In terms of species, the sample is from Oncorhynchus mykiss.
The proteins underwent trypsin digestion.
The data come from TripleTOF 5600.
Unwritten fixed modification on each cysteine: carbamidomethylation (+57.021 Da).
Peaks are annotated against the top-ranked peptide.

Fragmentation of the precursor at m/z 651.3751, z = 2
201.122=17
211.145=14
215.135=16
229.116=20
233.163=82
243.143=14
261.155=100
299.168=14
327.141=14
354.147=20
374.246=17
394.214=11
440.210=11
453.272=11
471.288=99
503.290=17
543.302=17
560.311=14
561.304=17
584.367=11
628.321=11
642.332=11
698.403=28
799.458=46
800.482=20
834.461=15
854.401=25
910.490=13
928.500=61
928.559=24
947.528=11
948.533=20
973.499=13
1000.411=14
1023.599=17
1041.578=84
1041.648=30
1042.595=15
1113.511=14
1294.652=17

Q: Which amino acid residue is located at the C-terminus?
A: That is lysine (K).

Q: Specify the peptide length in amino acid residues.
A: Its length is 12 residues.

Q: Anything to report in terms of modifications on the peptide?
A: Nope.

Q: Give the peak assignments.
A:
233.163	a2
243.143	b2-H2O
261.155	b2
374.246	b3
471.288	y5
503.290	b4
584.367	y6
698.403	y7
799.458	y8
910.490	b8-H2O
928.500	b8
1023.599	b9-H2O
1041.578	b9

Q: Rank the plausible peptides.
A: LFLETNLPIGGK
ID confidence: 99%
Next best: none found

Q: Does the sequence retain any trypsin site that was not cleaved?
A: There are none.

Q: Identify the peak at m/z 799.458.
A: Identity of m/z 799.458: y8 - the last 8 residues (TNLPIGGK), charge 1+.

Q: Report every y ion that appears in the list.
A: y5, y6, y7 and y8.

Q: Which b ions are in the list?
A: b2, b3, b4, b8 and b9.